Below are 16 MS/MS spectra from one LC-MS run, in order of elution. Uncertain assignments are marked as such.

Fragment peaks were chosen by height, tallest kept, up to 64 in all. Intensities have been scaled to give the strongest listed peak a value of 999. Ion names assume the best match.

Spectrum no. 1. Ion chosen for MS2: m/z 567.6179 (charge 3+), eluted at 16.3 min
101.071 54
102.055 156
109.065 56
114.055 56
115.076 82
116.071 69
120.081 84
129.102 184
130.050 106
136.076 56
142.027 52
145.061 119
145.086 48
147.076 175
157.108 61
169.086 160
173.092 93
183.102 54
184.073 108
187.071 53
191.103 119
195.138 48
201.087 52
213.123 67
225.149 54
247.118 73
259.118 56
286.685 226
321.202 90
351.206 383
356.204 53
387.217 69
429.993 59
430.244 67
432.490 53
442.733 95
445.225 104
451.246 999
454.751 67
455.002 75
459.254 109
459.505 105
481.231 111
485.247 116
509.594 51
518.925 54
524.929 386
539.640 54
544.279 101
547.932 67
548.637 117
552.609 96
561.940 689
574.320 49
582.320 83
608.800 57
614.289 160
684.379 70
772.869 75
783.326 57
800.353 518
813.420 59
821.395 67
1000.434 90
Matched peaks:
101.071	immonium Q
102.055	immonium E
130.050	y1-NH3
147.076	y1
173.092	internal EA-CO
187.071	internal AD
201.087	internal EA
286.685	y4++
351.206	y5++
356.204	b3
442.733	y7-NH3++
451.246	y7++
485.247	b4
544.279	y9++
561.940	prec-NH3+++
608.800	y10++
614.289	b5
684.379	y5-NH3
772.869	y13++
783.326	b7-NH3
800.353	b7
813.420	y6-NH3
1000.434	b9
ID: RAQEEADAEERRLQ - very high

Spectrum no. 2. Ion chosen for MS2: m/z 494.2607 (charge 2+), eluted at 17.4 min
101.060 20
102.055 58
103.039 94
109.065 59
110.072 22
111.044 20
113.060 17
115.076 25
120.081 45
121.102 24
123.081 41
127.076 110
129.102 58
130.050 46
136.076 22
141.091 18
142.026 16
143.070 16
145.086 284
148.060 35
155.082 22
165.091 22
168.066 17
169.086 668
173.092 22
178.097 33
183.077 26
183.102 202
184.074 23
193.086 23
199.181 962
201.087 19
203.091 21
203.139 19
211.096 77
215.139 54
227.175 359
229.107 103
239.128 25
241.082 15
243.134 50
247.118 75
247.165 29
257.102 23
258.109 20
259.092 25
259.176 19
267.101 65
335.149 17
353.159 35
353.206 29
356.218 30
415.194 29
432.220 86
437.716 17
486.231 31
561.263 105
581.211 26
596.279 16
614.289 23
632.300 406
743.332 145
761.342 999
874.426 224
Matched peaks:
102.055	immonium E
130.050	y1-H2O
148.060	y1
173.092	internal EA-CO
183.077	internal EA-H2O
199.181	a2
201.087	internal EA
215.139	internal LE-CO
227.175	b2
243.134	internal LE
258.109	y2-H2O
259.092	y2-NH3
356.218	b3
415.194	y3-NH3
432.220	y3
437.716	y7++
486.231	internal EAER
561.263	y4
614.289	y5-H2O
632.300	y5
743.332	y6-H2O
761.342	y6
874.426	y7
ID: LLEAERQE - very high

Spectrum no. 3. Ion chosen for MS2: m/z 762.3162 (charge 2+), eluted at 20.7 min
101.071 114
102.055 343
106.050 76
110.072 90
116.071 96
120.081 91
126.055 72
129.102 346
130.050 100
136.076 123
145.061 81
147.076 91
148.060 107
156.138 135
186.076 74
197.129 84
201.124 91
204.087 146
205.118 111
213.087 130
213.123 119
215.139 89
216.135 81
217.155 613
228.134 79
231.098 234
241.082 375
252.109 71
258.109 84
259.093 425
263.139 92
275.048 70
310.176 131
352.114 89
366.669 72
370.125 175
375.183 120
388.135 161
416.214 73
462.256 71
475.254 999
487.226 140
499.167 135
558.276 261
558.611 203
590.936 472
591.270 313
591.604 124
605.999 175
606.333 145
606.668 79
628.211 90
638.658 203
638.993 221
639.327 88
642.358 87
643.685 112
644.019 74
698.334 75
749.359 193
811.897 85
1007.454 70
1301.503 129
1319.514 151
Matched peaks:
102.055	a1
106.050	y1
205.118	y2
231.098	a2
241.082	b2-H2O
259.093	b2
370.125	b3-H2O
388.135	b3
416.214	internal EASK
462.256	y4
499.167	b4-H2O
628.211	b5-H2O
1007.454	y9
1301.503	b11-H2O
1319.514	b11
ID: EEEEEEEASKEVS - very high

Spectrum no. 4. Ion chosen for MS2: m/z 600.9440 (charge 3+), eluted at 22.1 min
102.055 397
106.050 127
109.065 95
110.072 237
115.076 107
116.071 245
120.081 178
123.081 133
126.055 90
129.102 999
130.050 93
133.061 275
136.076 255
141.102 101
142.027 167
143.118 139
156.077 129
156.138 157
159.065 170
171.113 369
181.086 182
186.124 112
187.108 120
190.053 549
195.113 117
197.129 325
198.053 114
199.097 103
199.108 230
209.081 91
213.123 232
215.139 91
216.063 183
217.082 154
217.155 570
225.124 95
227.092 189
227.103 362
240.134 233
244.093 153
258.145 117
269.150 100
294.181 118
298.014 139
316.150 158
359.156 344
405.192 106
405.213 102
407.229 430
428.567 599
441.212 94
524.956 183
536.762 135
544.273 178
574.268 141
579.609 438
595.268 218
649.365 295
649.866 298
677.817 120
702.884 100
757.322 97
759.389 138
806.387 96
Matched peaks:
102.055	immonium E
120.081	immonium F
133.061	y1
136.076	immonium Y
190.053	b1
244.093	y2-H2O
359.156	y3
544.273	y5
579.609	prec-CH4SO+++
595.268	prec-NH3+++
677.817	y11++
757.322	b5
806.387	y13++
ID: [+42.0106]-M[+15.9949]EKFYKENEGKPEN - high

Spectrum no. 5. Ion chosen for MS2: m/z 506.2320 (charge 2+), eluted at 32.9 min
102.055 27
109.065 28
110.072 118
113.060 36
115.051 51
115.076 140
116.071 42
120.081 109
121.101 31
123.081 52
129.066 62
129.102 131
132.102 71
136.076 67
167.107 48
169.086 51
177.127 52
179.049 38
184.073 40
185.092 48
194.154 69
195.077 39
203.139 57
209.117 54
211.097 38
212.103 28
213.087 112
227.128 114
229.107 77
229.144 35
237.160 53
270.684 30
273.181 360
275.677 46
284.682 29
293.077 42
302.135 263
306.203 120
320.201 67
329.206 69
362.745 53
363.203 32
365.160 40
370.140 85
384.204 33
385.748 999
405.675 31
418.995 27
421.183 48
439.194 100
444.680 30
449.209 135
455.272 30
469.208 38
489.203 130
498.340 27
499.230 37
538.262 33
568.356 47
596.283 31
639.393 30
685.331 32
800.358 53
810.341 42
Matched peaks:
110.072	immonium H
120.081	immonium F
195.077	b2-NH3
211.097	y4-H2O++
212.103	b2
302.135	y3
421.183	y4-H2O
439.194	y4
449.209	y8++
538.262	y5
685.331	y6
800.358	y7
ID: NPDFVHPDA - very high

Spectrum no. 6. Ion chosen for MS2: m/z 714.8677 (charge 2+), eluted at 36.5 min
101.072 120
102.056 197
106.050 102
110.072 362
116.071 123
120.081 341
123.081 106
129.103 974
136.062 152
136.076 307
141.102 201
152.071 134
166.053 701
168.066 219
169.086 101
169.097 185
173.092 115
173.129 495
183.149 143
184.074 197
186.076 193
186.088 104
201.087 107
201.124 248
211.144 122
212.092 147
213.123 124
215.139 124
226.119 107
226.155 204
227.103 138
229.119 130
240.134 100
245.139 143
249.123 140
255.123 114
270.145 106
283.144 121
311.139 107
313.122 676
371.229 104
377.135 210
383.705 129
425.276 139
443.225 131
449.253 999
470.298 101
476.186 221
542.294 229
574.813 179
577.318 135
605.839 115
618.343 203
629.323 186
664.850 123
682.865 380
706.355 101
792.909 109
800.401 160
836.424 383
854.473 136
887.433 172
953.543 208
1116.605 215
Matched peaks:
101.072	immonium Q
102.056	immonium E
120.081	immonium F
136.076	immonium Y
166.053	y1
169.097	b2-NH3
249.123	y2-CH4SO
313.122	y2
443.225	b4
476.186	y3
542.294	b5
629.323	b6
682.865	prec-CH4SO++
706.355	prec-NH3++
800.401	y6
854.473	b8
887.433	y7
953.543	b9
1116.605	b10
ID: KGQEVSPKVYFM[+15.9949] - very high

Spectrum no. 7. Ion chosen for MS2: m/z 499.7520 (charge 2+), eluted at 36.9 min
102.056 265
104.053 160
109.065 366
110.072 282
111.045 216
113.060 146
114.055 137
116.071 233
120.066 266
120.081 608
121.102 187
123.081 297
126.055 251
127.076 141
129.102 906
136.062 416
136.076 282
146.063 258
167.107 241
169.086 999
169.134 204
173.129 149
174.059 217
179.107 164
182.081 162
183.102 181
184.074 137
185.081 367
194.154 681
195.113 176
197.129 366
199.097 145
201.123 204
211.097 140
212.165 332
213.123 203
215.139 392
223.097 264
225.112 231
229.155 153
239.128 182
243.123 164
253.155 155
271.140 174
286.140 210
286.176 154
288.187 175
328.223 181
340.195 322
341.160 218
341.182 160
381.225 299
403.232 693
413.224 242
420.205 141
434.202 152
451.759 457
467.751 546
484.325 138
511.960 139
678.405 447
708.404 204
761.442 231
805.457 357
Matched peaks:
104.053	immonium M
110.072	immonium H
146.063	a1
174.059	b1
328.223	y3
381.225	y7-CH4SO++
413.224	y7++
434.202	b7++
467.751	prec-CH4SO++
484.325	y4
678.405	y6
761.442	y7-CH4SO
ID: [+42.0106]-MM[+15.9949]GHRPVL - moderate or TLSGPWGSPP - very low

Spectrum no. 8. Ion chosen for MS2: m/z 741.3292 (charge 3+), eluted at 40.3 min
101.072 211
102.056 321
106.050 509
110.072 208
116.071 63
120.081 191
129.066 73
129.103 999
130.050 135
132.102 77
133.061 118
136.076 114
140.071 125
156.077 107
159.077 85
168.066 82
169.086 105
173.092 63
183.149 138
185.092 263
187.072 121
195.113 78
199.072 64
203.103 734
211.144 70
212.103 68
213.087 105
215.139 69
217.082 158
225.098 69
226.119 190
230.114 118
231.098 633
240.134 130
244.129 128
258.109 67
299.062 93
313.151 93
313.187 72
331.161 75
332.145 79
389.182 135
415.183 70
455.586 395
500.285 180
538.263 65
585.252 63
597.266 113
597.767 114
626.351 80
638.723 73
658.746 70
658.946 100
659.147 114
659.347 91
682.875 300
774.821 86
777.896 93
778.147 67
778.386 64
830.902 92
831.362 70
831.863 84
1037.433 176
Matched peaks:
101.072	immonium Q
102.056	immonium E
110.072	immonium H
120.081	immonium F
133.061	y1
136.076	immonium Y
203.103	a2
213.087	b2-H2O
231.098	b2
313.151	internal TTQ-H2O
331.161	internal TTQ
332.145	b3
415.183	b4-H2O
774.821	y14++
831.362	y15++
831.863	y15++ isotope
1037.433	y9
ID: TETTQLTADSHPSYHTDGFN - high

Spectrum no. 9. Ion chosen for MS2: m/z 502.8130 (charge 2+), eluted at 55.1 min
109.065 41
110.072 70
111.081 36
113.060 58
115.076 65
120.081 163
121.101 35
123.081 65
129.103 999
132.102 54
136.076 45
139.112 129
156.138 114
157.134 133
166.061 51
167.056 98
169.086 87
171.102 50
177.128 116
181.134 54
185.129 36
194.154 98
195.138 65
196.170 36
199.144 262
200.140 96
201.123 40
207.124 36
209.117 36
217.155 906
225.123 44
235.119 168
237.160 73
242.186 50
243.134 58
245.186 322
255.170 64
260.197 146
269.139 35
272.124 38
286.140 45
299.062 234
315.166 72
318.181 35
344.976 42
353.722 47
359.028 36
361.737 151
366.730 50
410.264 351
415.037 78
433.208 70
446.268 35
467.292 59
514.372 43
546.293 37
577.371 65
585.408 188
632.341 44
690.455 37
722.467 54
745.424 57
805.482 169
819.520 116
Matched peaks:
120.081	immonium F
132.102	y1
200.140	b2
242.186	y2-H2O
260.197	y2
315.166	b3
467.292	y8++
577.371	y5
632.341	b6
690.455	y6
745.424	b7
805.482	y7
ID: AKDIGFIKL - high

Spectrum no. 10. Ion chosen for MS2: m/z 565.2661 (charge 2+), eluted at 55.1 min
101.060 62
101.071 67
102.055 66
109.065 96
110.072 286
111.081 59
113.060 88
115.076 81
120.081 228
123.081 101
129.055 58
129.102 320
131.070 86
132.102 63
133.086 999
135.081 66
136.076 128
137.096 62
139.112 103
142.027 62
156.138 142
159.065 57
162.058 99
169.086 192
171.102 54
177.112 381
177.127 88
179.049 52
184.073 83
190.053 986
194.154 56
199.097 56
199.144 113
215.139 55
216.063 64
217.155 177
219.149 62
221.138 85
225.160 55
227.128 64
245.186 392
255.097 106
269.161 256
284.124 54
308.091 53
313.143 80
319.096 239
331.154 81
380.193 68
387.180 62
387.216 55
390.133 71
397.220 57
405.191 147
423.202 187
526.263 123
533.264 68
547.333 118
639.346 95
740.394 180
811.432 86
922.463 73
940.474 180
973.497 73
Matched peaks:
101.071	immonium Q
102.055	immonium E
110.072	immonium H
132.102	y1
162.058	a1
190.053	b1
255.097	b2-CH4SO
269.161	y2
319.096	b2
380.193	y3-NH3
390.133	b3
397.220	y3
526.263	y4
533.264	prec-CH4SO++
639.346	y5
740.394	y6
811.432	y7
922.463	y8-H2O
940.474	y8
ID: [+42.0106]-M[+15.9949]EATLEQHL - very high

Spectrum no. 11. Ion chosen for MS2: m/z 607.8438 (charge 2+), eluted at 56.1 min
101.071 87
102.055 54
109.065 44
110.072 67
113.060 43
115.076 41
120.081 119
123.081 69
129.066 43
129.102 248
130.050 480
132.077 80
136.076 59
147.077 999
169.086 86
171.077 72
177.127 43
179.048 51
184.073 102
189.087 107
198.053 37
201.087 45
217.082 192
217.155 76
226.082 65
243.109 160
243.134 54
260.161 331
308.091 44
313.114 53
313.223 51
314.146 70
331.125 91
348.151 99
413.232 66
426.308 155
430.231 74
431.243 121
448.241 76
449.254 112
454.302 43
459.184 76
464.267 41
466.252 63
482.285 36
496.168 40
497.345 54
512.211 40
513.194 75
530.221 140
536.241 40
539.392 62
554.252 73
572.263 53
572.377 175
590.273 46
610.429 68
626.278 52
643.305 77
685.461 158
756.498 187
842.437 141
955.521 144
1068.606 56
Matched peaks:
101.071	immonium Q
129.066	y1-H2O
130.050	y1-NH3
147.077	y1
189.087	a2
217.082	b2
243.109	internal NQ
243.134	y2-NH3
260.161	y2
313.114	b3-H2O
313.223	internal AIK
314.146	internal NQA
331.125	b3
426.308	internal IKAL
459.184	b4
512.211	b5-H2O
513.194	b5-NH3
530.221	b5
572.377	y5
626.278	b6-NH3
643.305	b6
685.461	y6
756.498	y7
842.437	b8
955.521	b9
1068.606	b10
ID: TDNQAIKALLQ - very high

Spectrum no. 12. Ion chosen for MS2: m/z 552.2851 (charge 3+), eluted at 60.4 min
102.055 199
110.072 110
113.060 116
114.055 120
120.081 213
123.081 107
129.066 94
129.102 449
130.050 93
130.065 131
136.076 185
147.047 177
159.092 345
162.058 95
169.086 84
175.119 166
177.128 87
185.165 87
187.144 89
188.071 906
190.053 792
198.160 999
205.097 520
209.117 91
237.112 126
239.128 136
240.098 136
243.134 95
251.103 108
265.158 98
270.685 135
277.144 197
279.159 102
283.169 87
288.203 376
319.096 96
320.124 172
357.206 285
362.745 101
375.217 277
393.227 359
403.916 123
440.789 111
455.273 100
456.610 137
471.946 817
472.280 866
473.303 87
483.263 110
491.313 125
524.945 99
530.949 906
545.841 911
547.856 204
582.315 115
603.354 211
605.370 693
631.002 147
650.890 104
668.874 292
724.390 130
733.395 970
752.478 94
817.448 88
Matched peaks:
102.055	immonium E
136.076	immonium Y
162.058	a1
175.119	y1
190.053	b1
288.203	y2
319.096	b2
530.949	prec-CH4SO+++
545.841	y8++
603.354	y9++
668.874	y10++
724.390	y11-H2O++
733.395	y11++
ID: [+42.0106]-M[+15.9949]EMDKRIYLELR - very high

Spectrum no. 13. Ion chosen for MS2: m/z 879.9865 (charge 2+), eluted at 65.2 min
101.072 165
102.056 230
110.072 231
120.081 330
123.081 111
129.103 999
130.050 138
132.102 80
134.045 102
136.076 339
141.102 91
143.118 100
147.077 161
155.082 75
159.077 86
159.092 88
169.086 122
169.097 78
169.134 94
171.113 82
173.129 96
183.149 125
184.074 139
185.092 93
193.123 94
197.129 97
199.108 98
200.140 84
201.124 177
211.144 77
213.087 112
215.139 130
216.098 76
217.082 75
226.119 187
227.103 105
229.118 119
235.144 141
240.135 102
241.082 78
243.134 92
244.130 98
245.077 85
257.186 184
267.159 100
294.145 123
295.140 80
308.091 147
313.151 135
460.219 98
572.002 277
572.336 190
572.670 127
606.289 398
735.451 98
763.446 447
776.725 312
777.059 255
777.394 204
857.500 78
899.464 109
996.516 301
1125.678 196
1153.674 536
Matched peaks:
101.072	immonium Q
102.056	immonium E
120.081	immonium F
130.050	y1-NH3
147.077	y1
169.134	a2
197.129	b2
294.145	y2
295.140	internal PSQ-H2O
313.151	internal PSQ
460.219	internal PSQF
606.289	y5
735.451	a7
763.446	b7
899.464	y8
996.516	y9
1125.678	a11
1153.674	b11
ID: VPERAPLPPPVPSQFQ - high

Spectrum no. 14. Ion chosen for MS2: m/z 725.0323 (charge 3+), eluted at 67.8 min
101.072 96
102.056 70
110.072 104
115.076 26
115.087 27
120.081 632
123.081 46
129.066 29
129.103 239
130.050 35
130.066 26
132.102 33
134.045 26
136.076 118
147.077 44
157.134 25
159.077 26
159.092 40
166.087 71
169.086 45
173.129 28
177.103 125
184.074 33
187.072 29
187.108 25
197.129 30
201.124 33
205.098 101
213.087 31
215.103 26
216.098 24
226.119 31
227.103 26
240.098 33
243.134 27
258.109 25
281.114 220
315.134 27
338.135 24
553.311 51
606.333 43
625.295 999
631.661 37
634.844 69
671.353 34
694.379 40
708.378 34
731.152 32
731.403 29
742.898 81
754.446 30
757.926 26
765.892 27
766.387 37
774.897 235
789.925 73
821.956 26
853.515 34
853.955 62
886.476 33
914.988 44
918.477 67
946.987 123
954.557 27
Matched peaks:
101.072	immonium Q
102.056	immonium E
120.081	immonium F
134.045	y1
159.077	internal EG-CO
177.103	internal GF-CO
187.072	internal EG
197.129	a2
205.098	internal GF
213.087	internal DP
240.098	internal QE-H2O
243.134	internal LE
258.109	internal QE
281.114	y2
338.135	y3
625.295	b5
742.898	y13-CH4SO++
765.892	y13-H2O++
766.387	y13-NH3++
774.897	y13++
789.925	b13++
853.955	b14++
918.477	b15++
946.987	b16++
ID: [-17.0265]-QLERDPRIKM[+15.9949]ALQQEGFD - high

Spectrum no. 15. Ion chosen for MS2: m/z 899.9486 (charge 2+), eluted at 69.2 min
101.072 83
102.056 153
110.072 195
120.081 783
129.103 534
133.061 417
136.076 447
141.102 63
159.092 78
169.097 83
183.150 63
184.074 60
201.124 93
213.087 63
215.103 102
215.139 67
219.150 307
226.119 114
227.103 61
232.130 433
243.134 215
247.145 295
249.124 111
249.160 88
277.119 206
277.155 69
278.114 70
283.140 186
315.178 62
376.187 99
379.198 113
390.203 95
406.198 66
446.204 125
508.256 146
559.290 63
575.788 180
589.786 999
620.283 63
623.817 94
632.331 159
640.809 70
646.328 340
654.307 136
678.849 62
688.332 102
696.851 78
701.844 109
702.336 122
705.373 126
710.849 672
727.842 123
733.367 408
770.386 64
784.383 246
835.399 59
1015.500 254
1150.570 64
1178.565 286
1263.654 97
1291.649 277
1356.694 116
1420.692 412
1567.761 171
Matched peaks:
102.056	immonium E
120.081	immonium F
133.061	y1
136.076	immonium Y
141.102	internal PA-CO
169.097	internal PA
215.103	y2-NH3
215.139	internal IE-CO
219.150	internal FV-CO
232.130	y2
243.134	internal IE
247.145	internal FV
249.124	internal EF-CO
249.160	internal YI-CO
277.119	internal EF
277.155	internal YI
278.114	internal NY
283.140	internal PAN
315.178	b3
376.187	internal EFV
379.198	y3
390.203	internal IEF
406.198	internal YIE
446.204	internal PANY
508.256	b10++
559.290	internal PANYI
589.786	b11++
620.283	b6
646.328	b12++
688.332	internal PANYIE
701.844	b13-H2O++
702.336	b13-NH3++
705.373	a7
710.849	b13++
733.367	b7
784.383	y6
1015.500	b10
1150.570	a11
1178.565	b11
1263.654	a12
1291.649	b12
1356.694	b13-CH4SO
1420.692	b13
1567.761	b14
ID: TGRTGM[+15.9949]LPANYIEFVN - very high

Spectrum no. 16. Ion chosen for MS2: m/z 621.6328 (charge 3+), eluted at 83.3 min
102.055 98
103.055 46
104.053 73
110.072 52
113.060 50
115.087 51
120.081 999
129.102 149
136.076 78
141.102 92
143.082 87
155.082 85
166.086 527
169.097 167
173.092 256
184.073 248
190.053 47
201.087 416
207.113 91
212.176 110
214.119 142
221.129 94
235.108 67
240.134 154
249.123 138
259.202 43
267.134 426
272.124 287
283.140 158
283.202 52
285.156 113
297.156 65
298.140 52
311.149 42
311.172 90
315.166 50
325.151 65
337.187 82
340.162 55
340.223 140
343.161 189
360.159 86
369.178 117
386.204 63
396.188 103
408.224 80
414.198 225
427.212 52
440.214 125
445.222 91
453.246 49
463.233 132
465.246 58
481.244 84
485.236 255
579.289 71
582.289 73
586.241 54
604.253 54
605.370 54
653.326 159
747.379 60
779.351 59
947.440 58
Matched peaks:
102.055	immonium E
104.053	immonium M
115.087	internal AA-CO
120.081	immonium F
141.102	internal AP-CO
143.082	internal AA
155.082	internal GP
166.086	y1
169.097	internal AP
173.092	a2
201.087	b2
207.113	internal SF-CO
214.119	internal AAA
235.108	internal SF
240.134	internal AAP
249.123	y2-H2O
267.134	y2
272.124	b3
283.140	internal PGQ
285.156	internal AAAA
297.156	internal PAAG
311.172	internal AAAP
315.166	a4
325.151	b4-H2O
337.187	internal APAP
340.162	internal GPGQ
343.161	b4
386.204	a5
396.188	b5-H2O
408.224	internal PAPAA
414.198	b5
465.246	internal PAPAAG
485.236	b6
582.289	b7
653.326	b8
ID: AEAAAAPAPAAGPGQMSFTF - high

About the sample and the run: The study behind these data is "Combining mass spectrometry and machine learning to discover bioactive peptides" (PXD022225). Source species: Mus musculus. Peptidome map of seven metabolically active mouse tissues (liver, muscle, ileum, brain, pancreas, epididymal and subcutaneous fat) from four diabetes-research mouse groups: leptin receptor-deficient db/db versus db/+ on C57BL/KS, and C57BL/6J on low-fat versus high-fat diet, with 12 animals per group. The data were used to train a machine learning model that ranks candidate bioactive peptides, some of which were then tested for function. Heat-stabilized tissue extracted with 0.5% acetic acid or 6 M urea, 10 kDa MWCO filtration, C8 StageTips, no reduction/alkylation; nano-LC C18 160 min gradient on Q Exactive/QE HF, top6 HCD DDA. Recorded for this sample: material: brain; strain: C57BL/KS; genotype: Lepr db/+; health: lean control; time: age 15 weeks. The peptides were not produced by a protease digestion step. MS/MS fragmentation: HCD.